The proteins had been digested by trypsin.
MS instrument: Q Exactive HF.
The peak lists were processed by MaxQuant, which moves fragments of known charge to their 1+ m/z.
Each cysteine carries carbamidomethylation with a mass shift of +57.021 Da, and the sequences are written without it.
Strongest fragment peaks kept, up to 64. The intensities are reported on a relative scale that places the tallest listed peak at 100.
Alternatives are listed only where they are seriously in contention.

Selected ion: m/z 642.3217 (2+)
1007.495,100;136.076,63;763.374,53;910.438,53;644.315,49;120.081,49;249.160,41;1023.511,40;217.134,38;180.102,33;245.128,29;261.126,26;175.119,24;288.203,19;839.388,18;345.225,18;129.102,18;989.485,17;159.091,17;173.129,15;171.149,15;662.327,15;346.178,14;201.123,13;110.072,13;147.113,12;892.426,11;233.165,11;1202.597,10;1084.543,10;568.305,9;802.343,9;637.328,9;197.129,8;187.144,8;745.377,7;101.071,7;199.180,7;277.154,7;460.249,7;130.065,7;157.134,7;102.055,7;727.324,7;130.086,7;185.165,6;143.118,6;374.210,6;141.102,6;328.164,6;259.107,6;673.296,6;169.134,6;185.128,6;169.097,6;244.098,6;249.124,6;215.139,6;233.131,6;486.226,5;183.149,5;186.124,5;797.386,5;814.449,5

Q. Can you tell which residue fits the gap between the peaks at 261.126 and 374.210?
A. gap=113.084; residue=leucine or isoleucine (L/I); residue mass=113.084

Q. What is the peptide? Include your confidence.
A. IM(+15.99)LASDFSDLR (confidence 99%)

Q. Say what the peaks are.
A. y1 at 175.119 | y2 at 288.203 | y5 at 637.328 | y7 at 839.388 | y9 at 1023.511 | b2 at 261.126 | b3 at 374.210 | b2-CH4SO at 197.129 | a2 at 233.131 | imm F at 120.081

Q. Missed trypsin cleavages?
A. There are none.

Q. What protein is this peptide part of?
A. FMP27 protein (SMACR_01895, A0A8S9A0D5), residues 2293 to 2303.

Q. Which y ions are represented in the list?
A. y1, y2, y5, y7 and y9.

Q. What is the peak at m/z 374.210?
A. You are looking at b3 at m/z 374.210, which corresponds to the first 3 residues (IML), charge 1+.